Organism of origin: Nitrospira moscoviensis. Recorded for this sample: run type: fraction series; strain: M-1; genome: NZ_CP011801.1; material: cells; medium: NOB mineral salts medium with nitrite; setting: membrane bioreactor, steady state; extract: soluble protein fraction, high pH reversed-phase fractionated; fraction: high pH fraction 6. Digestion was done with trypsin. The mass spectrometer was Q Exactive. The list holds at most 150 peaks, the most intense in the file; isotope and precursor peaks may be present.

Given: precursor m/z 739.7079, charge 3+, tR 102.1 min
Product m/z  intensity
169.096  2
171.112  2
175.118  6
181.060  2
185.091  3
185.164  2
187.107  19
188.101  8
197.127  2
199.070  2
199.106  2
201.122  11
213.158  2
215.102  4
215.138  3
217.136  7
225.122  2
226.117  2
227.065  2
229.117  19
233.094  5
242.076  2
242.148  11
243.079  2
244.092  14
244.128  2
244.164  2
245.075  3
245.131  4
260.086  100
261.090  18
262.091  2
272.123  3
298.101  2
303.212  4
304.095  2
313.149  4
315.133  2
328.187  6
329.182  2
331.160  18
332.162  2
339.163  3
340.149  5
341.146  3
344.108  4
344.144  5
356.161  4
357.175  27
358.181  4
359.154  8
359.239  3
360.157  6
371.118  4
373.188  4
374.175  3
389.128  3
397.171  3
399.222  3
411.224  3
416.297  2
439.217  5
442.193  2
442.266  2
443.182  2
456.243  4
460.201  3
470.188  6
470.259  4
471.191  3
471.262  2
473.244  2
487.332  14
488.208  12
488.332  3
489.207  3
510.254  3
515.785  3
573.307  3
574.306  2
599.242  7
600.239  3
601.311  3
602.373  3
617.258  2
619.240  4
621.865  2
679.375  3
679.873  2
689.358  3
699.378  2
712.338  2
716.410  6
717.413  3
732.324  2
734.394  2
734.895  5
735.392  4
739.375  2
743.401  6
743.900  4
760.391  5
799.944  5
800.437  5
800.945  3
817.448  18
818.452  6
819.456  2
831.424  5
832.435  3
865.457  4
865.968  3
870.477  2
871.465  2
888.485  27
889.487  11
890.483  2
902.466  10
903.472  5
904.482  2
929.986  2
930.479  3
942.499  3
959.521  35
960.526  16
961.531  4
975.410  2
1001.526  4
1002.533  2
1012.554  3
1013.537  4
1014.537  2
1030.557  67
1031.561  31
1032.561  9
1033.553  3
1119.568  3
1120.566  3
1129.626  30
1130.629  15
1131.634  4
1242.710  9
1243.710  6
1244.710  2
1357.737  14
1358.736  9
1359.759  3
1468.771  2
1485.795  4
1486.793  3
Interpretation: SGDVEMLQDLVAAATNDALRK
Reliability: 0.99
Mods: none | Chemical formula: C92H157N27O34S | Calculated mass: 2216.1107 Da | Precursor error: -4.0 ppm | Cleavages seen: 15 of 20 | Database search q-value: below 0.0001 | Measured neutral mass: 2216.102 Da | Stretches of unproven order: S1-D3, T15-D17, R20-K21
What each peak is: VA internal at 171.11 | LV-CO internal at 185.16 | DV-CO internal at 187.11 | VE-CO internal at 201.12 | LV internal at 213.16 | DV internal at 215.10 | ML-CO internal at 217.14 | AAT-H2O internal at 226.12 | VE internal at 229.12 | EM-CO internal at 233.09 | b3-H2O at 242.08 | LQ internal at 242.15 | EM-H2O internal at 243.08 | QD internal at 244.09 | AAT internal at 244.13 | ML internal at 245.13 | b3 at 260.09 | EM internal at 261.09 | EM internal isotope at 262.09 | GDV internal at 272.12 | y2 at 303.21 | DLV internal at 328.19 | a4 at 331.16 | a4 isotope at 332.16 | b4-H2O at 341.15 | DVE internal at 344.14 | EML-H2O internal at 356.16 | LQD internal at 357.18 | LQD internal isotope at 358.18 | b4 at 359.15 | VEM internal at 360.16 | MLQ internal at 373.19 | EML internal at 374.18 | DLVA internal at 399.22 | y3 at 416.30 | QDLV internal at 456.24 | b5-H2O at 470.19 | LQDL internal at 470.26 | b5-H2O isotope at 471.19 | LQDL internal isotope at 471.26 | VEML internal at 473.24 | y4 at 487.33 | y4 isotope at 488.33 | y10 2+ at 515.79 | b6 at 619.24 | y12 2+ at 621.87 | y13 2+ at 679.38 | y13 2+ isotope at 679.87 | y6-NH3 at 699.38 | b7 at 732.32 | y14-H2O 2+ at 734.39 | y14-NH3 2+ at 734.90 | y14-NH3 2+ isotope at 735.39 | y14 2+ at 743.40 | y14 2+ isotope at 743.90 | y15 2+ at 799.94 | y7 at 817.45 | y7 isotope at 818.45 | y7 2nd isotope at 819.46 | y16 2+ at 865.46 | y8-H2O at 870.48 | y8-NH3 at 871.47 | y8 at 888.49 | y8 isotope at 889.49 | y8 2nd isotope at 890.48 | y17 2+ at 929.99 | y9-NH3 at 942.50 | y9 at 959.52 | y9 isotope at 960.53 | y9 2nd isotope at 961.53 | b9 at 975.41 | y10-H2O at 1012.55 | y10-NH3 at 1013.54 | y10-NH3 isotope at 1014.54 | y10 at 1030.56 | y10 isotope at 1031.56 | y10 2nd isotope at 1032.56 | y11 at 1129.63 | y11 isotope at 1130.63 | y11 2nd isotope at 1131.63 | y12 at 1242.71 | y12 isotope at 1243.71 | y12 2nd isotope at 1244.71 | y13 at 1357.74 | y13 isotope at 1358.74 | y14-NH3 at 1468.77 | y14 at 1485.80 | y14 isotope at 1486.79